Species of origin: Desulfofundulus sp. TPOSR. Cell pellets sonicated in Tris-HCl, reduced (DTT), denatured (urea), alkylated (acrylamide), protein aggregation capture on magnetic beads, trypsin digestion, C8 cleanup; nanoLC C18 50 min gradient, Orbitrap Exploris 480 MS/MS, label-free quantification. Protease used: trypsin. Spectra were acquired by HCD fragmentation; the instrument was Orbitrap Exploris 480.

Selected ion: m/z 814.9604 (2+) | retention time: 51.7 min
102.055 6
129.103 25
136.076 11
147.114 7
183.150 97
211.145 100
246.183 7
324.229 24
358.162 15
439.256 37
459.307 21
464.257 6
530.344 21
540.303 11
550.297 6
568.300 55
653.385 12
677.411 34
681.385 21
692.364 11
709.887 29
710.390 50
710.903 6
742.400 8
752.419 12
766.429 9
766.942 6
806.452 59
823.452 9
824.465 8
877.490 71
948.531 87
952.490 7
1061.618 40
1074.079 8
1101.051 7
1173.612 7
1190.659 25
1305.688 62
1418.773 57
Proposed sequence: PIIDELAAEFAGRVK
Certainty: confident, 99%
Chemical formula: C74H121N19O22
Monoisotopic mass: 1627.8934 Da
Precursor mass error: +7.9 ppm
Explained intensity: 88%
From protein: Thioredoxin (SAMN02745219_02270, A0A1M6ICE5)
Position in protein: 38-52
Observed mass: 1627.906 Da
Order not shown by the fragments: G12-R13
Fragment ions:
102.055 6 immonium E
129.103 25 y(1)-H2O
136.076 11 n/a
147.114 7 y(1)
183.150 97 a(2)
211.145 100 b(2)
246.183 7 y(2)
324.229 24 b(3)
358.162 15 int IDE
439.256 37 b(4)
459.307 21 y(4)
464.257 6 n/a
530.344 21 y(5)
540.303 11 a(5)
550.297 6 b(5)-H2O
568.300 55 b(5)
653.385 12 n/a
677.411 34 y(6)
681.385 21 b(6)
692.364 11 b(13)²⁺
709.887 29 y(13)²⁺
710.390 50 n/a
710.903 6 n/a
742.400 8 n/a
752.419 12 b(7)
766.429 9 y(14)²⁺
766.942 6 n/a
806.452 59 y(7)
823.452 9 b(8)
824.465 8 n/a
877.490 71 y(8)
948.531 87 y(9)
952.490 7 b(9)
1061.618 40 y(10)
1074.079 8 n/a
1101.051 7 n/a
1173.612 7 n/a
1190.659 25 y(11)
1305.688 62 y(12)
1418.773 57 y(13)